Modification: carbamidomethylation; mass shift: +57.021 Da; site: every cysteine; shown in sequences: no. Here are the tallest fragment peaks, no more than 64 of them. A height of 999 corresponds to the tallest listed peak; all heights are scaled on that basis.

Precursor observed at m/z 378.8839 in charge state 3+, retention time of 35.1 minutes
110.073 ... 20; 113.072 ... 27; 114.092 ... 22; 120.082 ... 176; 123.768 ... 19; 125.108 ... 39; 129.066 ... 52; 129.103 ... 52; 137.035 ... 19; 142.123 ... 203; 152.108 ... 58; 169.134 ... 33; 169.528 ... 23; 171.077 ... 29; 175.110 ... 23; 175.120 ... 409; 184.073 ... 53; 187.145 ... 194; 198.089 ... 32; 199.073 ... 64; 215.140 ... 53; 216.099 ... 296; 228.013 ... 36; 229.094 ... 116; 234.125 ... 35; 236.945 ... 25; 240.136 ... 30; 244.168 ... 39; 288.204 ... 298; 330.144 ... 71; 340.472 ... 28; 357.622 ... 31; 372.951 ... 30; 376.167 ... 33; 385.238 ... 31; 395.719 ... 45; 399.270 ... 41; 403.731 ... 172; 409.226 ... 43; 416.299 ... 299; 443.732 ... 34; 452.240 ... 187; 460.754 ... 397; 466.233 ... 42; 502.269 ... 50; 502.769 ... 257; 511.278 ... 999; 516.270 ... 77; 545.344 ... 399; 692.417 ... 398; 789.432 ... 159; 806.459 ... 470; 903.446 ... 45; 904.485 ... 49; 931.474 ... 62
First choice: LTNNFEKLR
Chance of being right: 99%
Chemical formula: C50H83N15O15
Intensity explained: 79%
Bonds covered: 8 of 8
What each peak is:
* 175.120 = y1 +R
* 288.204 = y2 +L
* 416.299 = y3 +K
* 545.344 = y4 +E
* 692.417 = y5 +F
* 806.459 = y6 +N
* 403.731 = y6^2
* 460.754 = y7^2 +N
* 511.278 = y8^2 +T
* 215.140 = b2 +LT
* 399.270 = y3-NH3
* 789.432 = y6-NH3
* 452.240 = y7-NH3^2
* 502.269 = y8-H2O^2
* 502.769 = y8-NH3^2
* 187.145 = a2
* 198.089 = int(TN-H2O)
* 216.099 = int(TN)
* 229.094 = int(NN)
* 330.144 = int(TNN)
* 120.082 = F immonium

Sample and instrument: The sample analysed here came from Homo sapiens. Digestion enzyme: trypsin. Fragmentation: HCD.